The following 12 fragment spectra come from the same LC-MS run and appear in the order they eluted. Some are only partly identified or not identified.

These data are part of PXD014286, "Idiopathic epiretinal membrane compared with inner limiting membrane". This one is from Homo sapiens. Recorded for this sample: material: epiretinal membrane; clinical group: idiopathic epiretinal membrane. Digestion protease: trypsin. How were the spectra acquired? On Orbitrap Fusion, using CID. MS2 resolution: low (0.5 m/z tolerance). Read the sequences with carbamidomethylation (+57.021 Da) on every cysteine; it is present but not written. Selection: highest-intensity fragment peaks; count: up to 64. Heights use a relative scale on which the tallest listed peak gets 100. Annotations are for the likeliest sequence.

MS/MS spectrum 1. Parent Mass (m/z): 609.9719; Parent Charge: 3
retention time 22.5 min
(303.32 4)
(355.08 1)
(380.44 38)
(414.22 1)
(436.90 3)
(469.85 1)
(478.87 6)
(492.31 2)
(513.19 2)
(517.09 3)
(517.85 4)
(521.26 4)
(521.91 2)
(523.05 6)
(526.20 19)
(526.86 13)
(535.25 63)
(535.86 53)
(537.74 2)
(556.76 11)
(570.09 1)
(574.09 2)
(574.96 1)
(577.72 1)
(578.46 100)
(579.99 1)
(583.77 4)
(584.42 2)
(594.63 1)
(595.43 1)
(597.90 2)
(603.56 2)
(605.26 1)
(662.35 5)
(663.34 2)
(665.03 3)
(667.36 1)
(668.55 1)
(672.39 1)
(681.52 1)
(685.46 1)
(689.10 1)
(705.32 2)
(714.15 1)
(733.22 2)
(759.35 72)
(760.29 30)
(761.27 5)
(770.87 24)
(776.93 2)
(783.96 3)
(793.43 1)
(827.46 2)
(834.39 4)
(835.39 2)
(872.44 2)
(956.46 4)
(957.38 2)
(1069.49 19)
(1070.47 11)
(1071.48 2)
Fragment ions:
303.32 → y5++
662.35 → y6
759.35 → y7
380.44 → y7++
436.90 → y8++
956.46 → b10
478.87 → b10++
1069.49 → b11
535.25 → b11++
583.77 → b12++
578.46 → y11-H2O++
526.20 → b11-H2O++
663.34 → y6 13C
760.29 → y7 13C
957.38 → b10 13C
1070.47 → b11 13C
Best hit: GRP(+15.99)GTP(+15.99)GTAEIPGP(+15.99)P(+15.99)GFR
P(correct): 35%

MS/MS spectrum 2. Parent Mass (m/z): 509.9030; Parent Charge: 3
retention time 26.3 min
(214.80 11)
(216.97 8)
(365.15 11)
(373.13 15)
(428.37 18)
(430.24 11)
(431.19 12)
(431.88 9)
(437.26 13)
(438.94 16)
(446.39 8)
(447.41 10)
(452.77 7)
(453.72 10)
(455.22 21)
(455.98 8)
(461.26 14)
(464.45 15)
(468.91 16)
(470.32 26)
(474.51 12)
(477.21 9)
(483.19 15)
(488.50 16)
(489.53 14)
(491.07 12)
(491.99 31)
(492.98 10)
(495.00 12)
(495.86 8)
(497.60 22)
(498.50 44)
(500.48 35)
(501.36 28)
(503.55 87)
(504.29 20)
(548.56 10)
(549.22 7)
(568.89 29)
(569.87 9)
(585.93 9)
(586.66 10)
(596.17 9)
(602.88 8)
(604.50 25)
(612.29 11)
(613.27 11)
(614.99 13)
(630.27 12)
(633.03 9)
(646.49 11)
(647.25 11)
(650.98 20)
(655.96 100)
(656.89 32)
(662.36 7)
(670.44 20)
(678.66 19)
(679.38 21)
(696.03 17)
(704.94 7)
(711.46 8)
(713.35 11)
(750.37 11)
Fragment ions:
428.37 → y3
630.27 → y5
438.94 → y7++
568.89 → y9++
655.96 → y11++
713.35 → y12++
216.97 → b2
373.13 → b4-H2O or y6++
612.29 → y10++ or y5-H2O
503.55 → p-H2O+++
Best hit: TDSSFIMDSDPRR at M+1
P(correct): 99%
Chemical formula: C62H99N19O24S
Share of listed intensity explained: 28%
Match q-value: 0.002

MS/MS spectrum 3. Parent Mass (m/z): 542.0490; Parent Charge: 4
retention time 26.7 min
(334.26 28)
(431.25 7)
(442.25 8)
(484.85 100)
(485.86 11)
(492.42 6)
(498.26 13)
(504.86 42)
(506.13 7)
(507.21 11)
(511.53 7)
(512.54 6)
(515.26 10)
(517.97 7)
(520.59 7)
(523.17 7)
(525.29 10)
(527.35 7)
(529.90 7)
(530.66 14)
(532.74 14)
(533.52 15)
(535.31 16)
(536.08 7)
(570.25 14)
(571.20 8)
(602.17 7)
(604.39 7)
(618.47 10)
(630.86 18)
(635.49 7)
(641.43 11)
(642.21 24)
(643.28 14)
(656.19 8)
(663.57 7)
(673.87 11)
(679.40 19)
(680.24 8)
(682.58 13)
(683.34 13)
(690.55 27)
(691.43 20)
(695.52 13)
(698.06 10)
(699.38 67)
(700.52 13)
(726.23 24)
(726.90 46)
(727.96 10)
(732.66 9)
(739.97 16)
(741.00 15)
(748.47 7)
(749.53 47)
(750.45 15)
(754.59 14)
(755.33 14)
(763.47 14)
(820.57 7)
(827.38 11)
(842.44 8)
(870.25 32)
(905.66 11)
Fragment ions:
431.25 → y4
695.52 → y12++
820.57 → y14++
870.25 → y15++
905.66 → y16++
525.29 → b5
749.53 → b13++
Best hit: KIIAVYSGHQWVDVHGVQK at M+1
P(correct): 99%
Chemical formula: C100H154N28O26
Share of listed intensity explained: 12%
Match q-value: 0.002

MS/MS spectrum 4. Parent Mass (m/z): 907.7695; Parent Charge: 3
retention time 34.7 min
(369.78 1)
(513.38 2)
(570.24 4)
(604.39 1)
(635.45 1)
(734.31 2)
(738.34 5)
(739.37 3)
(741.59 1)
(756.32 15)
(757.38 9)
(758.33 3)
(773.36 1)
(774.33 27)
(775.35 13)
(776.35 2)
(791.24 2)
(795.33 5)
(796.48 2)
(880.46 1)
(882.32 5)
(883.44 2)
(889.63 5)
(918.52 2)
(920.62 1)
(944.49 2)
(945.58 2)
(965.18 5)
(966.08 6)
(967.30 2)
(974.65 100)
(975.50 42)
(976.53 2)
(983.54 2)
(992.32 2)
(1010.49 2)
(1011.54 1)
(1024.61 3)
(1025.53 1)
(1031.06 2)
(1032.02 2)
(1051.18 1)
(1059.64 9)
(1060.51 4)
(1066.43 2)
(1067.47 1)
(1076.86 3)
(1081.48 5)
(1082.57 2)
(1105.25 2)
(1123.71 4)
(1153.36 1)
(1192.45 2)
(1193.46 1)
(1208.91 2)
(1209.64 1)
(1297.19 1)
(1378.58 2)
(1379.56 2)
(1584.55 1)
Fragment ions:
513.38 → y5
570.24 → y6
738.34 → y8
795.33 → y9
882.32 → y10
889.63 → y20++
974.65 → y22++
1059.64 → y24++
1123.71 → y25++
774.33 → b8
756.32 → b8-H2O
739.37 → y8 13C
757.38 → b8-H2O 13C
775.35 → b8 13C
796.48 → y9 13C
883.44 → y10 13C
Best hit: GFTGLQGLP(+15.99)GP(+15.99)P(+15.99)GPSGDQGASGPAGPSGPR
P(correct): 35%
Other contenders: GFTGLQGLP(+15.99)GPP(+15.99)GP(+15.99)SGDQGASGPAGPSGPR (5%)
The doubt is over which residue is modified.

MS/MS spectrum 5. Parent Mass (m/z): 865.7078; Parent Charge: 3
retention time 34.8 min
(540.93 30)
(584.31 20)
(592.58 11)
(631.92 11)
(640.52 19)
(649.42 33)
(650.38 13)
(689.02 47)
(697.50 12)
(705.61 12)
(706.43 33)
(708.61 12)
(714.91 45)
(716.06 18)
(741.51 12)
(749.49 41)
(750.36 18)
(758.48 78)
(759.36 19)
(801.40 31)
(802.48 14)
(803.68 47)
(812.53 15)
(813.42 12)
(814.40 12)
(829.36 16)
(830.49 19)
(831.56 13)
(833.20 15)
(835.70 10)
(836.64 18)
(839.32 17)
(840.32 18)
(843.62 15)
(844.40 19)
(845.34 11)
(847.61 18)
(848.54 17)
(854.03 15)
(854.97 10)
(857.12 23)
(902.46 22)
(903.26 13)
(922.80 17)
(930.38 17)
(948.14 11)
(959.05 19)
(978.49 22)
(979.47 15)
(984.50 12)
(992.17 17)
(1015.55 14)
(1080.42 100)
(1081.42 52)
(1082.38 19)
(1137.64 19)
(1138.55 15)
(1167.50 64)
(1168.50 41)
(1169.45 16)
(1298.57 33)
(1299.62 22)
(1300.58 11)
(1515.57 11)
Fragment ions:
839.32 → y6
1080.42 → y9
540.93 → y9++
1167.50 → y10
1298.57 → y11
706.43 → y12++
649.42 → b14++
714.91 → b15++
1515.57 → b16
758.48 → b16++
835.70 → b18++
959.05 → b20++
1015.55 → b21++
1137.64 → b23++
749.49 → b16-H2O++
1081.42 → y9 13C
1168.50 → y10 13C
1299.62 → y11 13C
Best hit: M(+15.99)HTGAGDQGGGQALMSPGSCLEDFR
P(correct): 85%
Chemical formula: C104H163N33O39S3
Share of listed intensity explained: 46%
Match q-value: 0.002

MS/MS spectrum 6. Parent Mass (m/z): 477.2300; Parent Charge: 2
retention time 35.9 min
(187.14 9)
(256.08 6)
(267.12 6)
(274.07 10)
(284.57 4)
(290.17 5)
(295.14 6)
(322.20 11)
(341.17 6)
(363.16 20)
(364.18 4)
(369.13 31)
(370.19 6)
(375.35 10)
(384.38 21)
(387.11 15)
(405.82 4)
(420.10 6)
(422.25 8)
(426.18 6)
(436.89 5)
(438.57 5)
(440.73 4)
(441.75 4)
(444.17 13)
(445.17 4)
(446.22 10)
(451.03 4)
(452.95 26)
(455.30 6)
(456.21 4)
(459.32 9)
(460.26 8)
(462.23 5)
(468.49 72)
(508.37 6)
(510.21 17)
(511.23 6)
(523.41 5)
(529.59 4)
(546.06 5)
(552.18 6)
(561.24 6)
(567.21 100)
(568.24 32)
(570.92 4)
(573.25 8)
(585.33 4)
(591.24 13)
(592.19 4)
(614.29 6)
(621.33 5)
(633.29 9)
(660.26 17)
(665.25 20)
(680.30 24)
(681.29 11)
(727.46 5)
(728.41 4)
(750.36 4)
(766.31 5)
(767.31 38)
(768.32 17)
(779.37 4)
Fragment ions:
363.16 → y3
510.21 → y4
567.21 → y5
680.30 → y6
767.31 → y7
384.38 → y7++
187.14 → b2
274.07 → b3
387.11 → b4
444.17 → b5
591.24 → b6
779.37 → b8
750.36 → y7-NH3
375.35 → y7-H2O++
256.08 → b3-H2O
369.13 → b4-H2O
426.18 → b5-H2O
573.25 → b6-H2O
468.49 → p-H2O++
364.18 → y3 13C
370.19 → b4-H2O 13C
445.17 → b5 13C
511.23 → y4 13C
568.24 → y5 13C
592.19 → b6 13C
681.29 → y6 13C
768.32 → y7 13C
Best hit: DASLGFGMR
P(correct): 99%
Chemical formula: C40H64N12O13S
Share of listed intensity explained: 66%
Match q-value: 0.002

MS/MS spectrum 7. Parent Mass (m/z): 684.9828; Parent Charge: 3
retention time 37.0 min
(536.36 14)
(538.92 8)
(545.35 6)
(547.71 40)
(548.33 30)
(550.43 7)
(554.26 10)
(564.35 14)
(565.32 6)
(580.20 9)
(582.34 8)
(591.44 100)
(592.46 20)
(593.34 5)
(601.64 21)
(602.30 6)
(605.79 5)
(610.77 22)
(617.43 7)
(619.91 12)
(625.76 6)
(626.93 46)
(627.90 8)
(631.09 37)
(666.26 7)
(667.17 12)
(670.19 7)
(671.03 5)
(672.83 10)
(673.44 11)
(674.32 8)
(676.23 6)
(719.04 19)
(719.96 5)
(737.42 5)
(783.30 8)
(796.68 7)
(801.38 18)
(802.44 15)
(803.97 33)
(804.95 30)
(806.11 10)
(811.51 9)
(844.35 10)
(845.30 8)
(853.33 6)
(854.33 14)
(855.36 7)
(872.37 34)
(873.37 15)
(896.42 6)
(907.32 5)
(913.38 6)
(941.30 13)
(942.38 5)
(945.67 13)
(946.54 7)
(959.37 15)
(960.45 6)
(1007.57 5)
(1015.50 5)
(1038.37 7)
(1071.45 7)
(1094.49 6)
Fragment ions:
580.20 → y4
853.33 → y6
1094.49 → y9
547.71 → y9++
591.44 → y10++
626.93 → y11++
719.04 → y13++
811.51 → y15++
801.38 → b9
872.37 → b10
959.37 → b11
854.33 → b10-H2O
783.30 → b9-H2O or y14++
873.37 → b10 13C
960.45 → b11 13C
Best hit: GSEGTGQALASPGSCLEEFR
P(correct): 90%
Chemical formula: C84H133N25O33S
Share of listed intensity explained: 39%
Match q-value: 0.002

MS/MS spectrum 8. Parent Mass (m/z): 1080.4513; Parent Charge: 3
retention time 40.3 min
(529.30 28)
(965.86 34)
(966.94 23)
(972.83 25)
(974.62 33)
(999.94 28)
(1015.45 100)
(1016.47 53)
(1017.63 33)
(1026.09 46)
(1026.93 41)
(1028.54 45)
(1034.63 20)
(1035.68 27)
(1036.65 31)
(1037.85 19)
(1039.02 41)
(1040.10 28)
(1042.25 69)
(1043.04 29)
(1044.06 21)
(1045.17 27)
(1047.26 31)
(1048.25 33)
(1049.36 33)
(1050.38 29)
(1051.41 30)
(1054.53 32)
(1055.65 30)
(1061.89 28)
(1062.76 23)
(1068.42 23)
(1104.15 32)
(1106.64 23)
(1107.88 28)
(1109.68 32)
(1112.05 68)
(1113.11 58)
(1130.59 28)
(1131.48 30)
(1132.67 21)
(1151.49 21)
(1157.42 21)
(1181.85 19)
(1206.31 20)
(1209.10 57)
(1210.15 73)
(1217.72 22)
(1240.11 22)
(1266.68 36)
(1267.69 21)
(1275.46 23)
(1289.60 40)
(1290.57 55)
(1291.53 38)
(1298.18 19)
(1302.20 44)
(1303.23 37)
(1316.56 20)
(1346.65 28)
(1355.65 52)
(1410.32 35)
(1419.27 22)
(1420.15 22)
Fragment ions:
529.30 → y5
1015.45 → y9
1130.59 → y10
1290.57 → y11
1209.10 → y21++
1266.68 → y22++
1302.20 → y23++
974.62 → b17++
1054.53 → b18++
1112.05 → b19++
1289.60 → b22++
1151.49 → b20-H2O++
1016.47 → y9 13C
1291.53 → y11 13C
Best hit: CMQNTADGPSEHVEDYLCDPEEMPLGSR at M+2
P(correct): 90%
Chemical formula: C131H201N37O51S4
Share of listed intensity explained: 29%
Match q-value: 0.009

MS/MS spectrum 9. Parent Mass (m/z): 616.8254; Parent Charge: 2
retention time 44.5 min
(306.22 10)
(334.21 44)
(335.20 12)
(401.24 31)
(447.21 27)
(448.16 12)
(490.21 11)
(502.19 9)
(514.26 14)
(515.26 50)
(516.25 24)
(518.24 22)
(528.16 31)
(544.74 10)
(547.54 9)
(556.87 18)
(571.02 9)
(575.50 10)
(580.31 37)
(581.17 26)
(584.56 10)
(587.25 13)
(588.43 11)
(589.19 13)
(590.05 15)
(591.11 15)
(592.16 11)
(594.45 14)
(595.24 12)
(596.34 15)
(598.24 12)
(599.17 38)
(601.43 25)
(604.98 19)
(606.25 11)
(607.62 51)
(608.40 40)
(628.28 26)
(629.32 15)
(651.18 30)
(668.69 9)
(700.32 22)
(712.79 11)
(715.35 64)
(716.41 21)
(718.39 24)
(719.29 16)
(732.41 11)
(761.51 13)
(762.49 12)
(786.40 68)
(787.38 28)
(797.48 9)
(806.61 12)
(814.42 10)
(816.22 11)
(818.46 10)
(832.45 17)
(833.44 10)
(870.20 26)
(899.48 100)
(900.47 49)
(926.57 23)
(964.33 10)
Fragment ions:
401.24 → y3
515.26 → y4
628.28 → y5
715.35 → y6
786.40 → y7
899.48 → y8
334.21 → b2
447.21 → b3
518.24 → b4
718.39 → b6
832.45 → b7
587.25 → b5-H2O
700.32 → b6-H2O
814.42 → b7-H2O
306.22 → a2
607.62 → p-H2O++
716.41 → y6 13C
787.38 → y7 13C
833.44 → b7 13C
900.47 → y8 13C
Best hit: FWLASLNPER
P(correct): 99%
Chemical formula: C58H85N15O15
Share of listed intensity explained: 49%
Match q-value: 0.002

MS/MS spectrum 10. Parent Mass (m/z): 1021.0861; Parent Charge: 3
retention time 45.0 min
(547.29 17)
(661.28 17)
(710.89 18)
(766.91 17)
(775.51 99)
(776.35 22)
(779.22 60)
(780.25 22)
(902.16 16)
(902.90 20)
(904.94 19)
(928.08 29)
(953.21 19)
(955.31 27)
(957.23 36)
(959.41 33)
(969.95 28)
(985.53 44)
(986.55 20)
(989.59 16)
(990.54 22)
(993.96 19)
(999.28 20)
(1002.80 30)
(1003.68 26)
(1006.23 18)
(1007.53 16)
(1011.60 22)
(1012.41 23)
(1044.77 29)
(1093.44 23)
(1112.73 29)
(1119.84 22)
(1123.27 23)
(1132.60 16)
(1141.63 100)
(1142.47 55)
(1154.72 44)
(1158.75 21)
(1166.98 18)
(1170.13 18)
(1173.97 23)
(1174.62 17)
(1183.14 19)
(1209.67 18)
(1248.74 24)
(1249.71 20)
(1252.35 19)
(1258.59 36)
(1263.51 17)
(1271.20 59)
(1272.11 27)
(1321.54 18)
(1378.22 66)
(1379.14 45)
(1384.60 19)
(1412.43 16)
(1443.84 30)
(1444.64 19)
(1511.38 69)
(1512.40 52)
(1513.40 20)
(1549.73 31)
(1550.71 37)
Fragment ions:
547.29 → y4
779.22 → y6
1006.23 → y8
1093.44 → y9
1549.73 → y13
775.51 → y13++
904.94 → y15++
953.21 → b8
1123.27 → b10
1252.35 → b11
1412.43 → b12
1511.38 → b13
1141.63 → b20++
1321.54 → b23++
1378.22 → b24++
1443.84 → b25++
661.28 → y5-NH3
780.25 → y6 13C
1512.40 → b13 13C
Best hit: CGGCCNDEGLECVPTEESNITMQIMR at M+1
P(correct): 90%
Chemical formula: C118H194N36O47S6
Share of listed intensity explained: 38%
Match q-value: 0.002

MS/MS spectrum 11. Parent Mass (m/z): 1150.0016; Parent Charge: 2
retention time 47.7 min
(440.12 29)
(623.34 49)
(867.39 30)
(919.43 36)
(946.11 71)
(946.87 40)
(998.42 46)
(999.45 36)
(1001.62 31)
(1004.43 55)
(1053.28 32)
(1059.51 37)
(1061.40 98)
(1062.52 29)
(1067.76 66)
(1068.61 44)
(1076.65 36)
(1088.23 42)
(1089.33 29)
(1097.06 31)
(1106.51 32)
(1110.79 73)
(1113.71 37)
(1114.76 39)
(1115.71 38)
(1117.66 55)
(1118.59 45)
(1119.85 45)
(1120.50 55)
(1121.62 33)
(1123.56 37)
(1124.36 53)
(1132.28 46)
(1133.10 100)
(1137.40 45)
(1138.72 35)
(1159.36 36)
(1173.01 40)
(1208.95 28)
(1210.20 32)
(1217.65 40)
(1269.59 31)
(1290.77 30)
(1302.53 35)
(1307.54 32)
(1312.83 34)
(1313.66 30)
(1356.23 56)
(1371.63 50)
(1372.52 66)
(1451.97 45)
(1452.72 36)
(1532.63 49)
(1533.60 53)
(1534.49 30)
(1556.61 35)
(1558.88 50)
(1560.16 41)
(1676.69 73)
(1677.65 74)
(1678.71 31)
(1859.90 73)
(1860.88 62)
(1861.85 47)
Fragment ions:
440.12 → y3
1676.69 → y13
623.34 → b5
867.39 → b7
998.42 → b8
1532.63 → b12
1859.90 → b15
999.45 → b8 13C
1533.60 → b12 13C
1677.65 → y13 13C
1860.88 → b15 13C
Best hit: RFSTMPFMFCNINNVCNF
P(correct): 75%

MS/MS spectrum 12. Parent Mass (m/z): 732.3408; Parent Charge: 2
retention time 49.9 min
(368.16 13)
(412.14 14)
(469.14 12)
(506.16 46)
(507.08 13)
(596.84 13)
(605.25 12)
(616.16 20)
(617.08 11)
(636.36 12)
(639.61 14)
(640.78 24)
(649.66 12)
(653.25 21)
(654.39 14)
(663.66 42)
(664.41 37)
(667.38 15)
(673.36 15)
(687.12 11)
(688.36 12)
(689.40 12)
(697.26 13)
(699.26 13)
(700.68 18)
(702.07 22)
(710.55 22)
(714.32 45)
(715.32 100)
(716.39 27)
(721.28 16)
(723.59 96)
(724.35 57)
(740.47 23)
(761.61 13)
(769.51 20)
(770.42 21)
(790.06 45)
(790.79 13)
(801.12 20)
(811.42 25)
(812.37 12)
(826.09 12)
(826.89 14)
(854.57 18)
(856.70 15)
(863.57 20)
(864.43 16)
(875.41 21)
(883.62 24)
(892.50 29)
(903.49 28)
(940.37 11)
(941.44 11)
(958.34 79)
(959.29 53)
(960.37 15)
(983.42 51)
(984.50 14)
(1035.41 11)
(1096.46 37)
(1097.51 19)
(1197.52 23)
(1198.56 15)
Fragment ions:
368.16 → y3
724.35 → y7
811.42 → y8
958.34 → y9
506.16 → b5
653.25 → b6
983.42 → b10
1096.46 → b11
1197.52 → b12
940.37 → y9-H2O
723.59 → p-H2O++
507.08 → b5 13C
812.37 → y8 13C
959.29 → y9 13C
984.50 → b10 13C
1097.51 → b11 13C
1198.56 → b12 13C
Best hit: DYAGVFSDAGLTFT
P(correct): 75%